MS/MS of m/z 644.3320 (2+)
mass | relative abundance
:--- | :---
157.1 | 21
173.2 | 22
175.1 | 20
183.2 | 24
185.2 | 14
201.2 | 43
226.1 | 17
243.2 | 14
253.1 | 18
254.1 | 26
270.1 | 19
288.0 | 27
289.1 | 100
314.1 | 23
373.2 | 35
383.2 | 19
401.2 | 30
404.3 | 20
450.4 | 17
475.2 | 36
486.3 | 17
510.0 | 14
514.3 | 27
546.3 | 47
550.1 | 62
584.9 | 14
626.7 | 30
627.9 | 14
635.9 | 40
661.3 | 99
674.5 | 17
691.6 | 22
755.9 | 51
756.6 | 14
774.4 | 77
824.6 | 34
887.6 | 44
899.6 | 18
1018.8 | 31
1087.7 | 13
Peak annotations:
- 175.1: y1
- 289.1: y2
- 404.3: y3
- 475.2: y4
- 546.3: y5
- 661.3: y6
- 774.4: y7
- 887.6: y8
- 1087.7: y10
- 201.2: b2
- 401.2: b4
- 514.3: b5
- 157.1: y1-H2O
- 183.2: b2-H2O
- 254.1: b3-H2O
- 383.2: b4-H2O
- 173.2: a2
- 486.3: a5
Ranked matches:
1. LSAELLDAAN[Deamidated]NR [probable, 90%]
2. LSAELLDAANN[Deamidated]R [outside chance, 5%]
Mods: deamidation on N10; Error: +2.2 ppm; Intensity explained: 56%; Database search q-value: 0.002; Source protein: Small ribosomal subunit protein uS7 (rpsG, A9W4P7); Species: Methylorubrum extorquens; Observed mass: 1286.649 Da

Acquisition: The analysed material came from Methylorubrum extorquens PA1. Conditions of this sample: strain: PA1; material: bacterial cells. Proteins were digested with trypsin. The spectra come from Orbitrap Fusion, and fragmentation was by HCD. The fragment scans are low resolution (about ±0.5 m/z).